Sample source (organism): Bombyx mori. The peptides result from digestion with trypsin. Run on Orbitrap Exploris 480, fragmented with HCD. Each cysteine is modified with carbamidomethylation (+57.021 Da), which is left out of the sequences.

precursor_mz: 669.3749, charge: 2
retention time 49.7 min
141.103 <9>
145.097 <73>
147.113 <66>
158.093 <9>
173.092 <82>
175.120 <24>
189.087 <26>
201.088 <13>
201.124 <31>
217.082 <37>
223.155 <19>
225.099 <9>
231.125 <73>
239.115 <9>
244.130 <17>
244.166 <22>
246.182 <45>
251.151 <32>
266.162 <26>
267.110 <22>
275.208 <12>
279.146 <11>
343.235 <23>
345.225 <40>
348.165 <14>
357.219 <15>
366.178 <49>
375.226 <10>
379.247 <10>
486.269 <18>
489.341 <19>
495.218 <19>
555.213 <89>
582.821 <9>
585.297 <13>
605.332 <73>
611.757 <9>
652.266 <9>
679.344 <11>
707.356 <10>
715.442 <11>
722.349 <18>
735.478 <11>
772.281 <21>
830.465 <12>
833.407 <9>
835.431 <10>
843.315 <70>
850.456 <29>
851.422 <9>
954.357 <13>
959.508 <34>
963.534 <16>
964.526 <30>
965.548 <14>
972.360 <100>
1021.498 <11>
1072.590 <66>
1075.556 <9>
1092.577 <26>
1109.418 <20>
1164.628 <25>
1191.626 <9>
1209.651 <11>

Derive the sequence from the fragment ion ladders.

The neutral mass is 1336.735 Da for the 2+ precursor at m/z 669.3749.

Start at 19.018 (water plus a proton) and follow the y series from the C-terminus:
y1 147.113: +128.095 = K
y2 246.182: +99.069 = V
y3 375.226: +129.044 = E
y? 715.442: +340.216 = a stretch that the mass alone does not identify
y? 830.465: +115.023 = D
y? 959.508: +129.043 = E
y? 1072.590: +113.082 = L/I
y? 1209.651: +137.061 = H
MH+ minus the last y ion: 128.09 = K

Beginning at a proton (1.007), read the b ions from the N-terminus:
b2 266.162: +265.155 = a gap consistent with H + K
b3 379.247: +113.085 = L/I
b? 850.456: +471.209 = a stretch that the mass alone does not identify
b? 963.534: +113.078 = L/I
b? 1092.577: +129.043 = E
b? 1191.626: +99.049 = V
The gap from the last b ion to the whole peptide (MH+, less water) is 128.11, which corresponds to K

Given the precursor mass, the b ion at 850.456 and the y ion at 715.442 break bonds that are 227.15 apart: a gap consistent with A + R, or K + V

From these steps alone: KHLED[227.15 Da]LEVK. Any L could be I.

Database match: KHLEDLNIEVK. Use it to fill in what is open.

- LN: calculated 227.127, observed 227.15
The whole peptide comes to 1336.735 Da, against 1336.735 measured.

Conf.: firm, 99%
Annotated peaks: 605.332 = y10^2, 1072.590 = y9, 147.113 = y1, 246.182 = y2, 959.508 = y8, 850.456 = b7, 1092.577 = b9, 266.162 = b2, 495.218 = HLED internal, 963.534 = b8, 357.219 = y3-H2O, 830.465 = y7, 1209.651 = y10, 715.442 = y6, 375.226 = y3, 379.247 = b3, 1075.556 = b9-NH3, 833.407 = b7-NH3, 1191.626 = b10
Probable co-eluting peptide: TAAENDFVTLKK (2+, m/z 668.86): 173.092 = b2, 244.130 = b3, 275.208 = y2, 489.341 = y4, 735.478 = y6, 1164.628 = y10